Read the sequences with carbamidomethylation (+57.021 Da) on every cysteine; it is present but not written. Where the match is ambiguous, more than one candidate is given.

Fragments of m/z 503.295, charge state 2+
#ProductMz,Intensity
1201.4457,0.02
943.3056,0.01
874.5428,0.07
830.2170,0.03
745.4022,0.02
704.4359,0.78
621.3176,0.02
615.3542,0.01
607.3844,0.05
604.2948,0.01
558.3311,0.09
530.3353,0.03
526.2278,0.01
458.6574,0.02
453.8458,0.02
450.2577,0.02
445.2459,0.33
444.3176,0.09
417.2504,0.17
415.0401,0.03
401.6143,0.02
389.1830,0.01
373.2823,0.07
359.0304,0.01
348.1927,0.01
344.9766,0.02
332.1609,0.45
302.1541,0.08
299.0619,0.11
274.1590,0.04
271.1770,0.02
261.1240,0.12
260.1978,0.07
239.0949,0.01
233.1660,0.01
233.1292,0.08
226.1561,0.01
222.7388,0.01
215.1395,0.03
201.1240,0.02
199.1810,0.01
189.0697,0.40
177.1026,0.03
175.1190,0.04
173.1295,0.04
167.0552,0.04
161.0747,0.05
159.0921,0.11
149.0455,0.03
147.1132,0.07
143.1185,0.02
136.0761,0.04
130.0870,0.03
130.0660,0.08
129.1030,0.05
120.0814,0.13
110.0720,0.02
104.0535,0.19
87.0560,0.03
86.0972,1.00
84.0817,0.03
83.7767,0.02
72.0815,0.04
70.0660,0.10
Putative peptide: MGIPYAIIK
P(correct): 99%
Next best: nothing close
PTMs: none
Chemical formula: C48H80N10O11S
Bonds covered: 8 of 8
From protein: 60S ribosomal protein L8 (SMACR_03419, A0A8S8ZCL8)
Location: 176-184
Neutral mass: 1004.575 Da
Order not shown by the fragments: none
Ion assignments: 86.0972 -> Imm-L/I, 704.4359 -> y6, 332.1609 -> int PYA, 189.0697 -> b2, 445.2459 -> int IPYA, 104.0535 -> Imm-M, 261.1240 -> int PY, 70.0660 -> Imm-P, 558.3311 -> int PYAII, 444.3176 -> y4, 302.1541 -> b3, 233.1292 -> int PY-CO, 874.5428 -> y8, 147.1132 -> y1, 260.1978 -> y2, 373.2823 -> y3, 607.3844 -> y5, 129.1030 -> y1-H2O, 161.0747 -> a2, 274.1590 -> a3, 136.0761 -> Imm-Y, 130.0870 -> y1-NH3, 84.0817 -> Imm-K-NH3, 348.1927 -> int YAI

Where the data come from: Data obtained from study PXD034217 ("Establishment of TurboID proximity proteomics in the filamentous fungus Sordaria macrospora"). The specimen is from Sordaria macrospora. Cleavage enzyme: trypsin. Mass spectrometer: Q Exactive HF. Note that fragments of known charge are reported as if singly charged.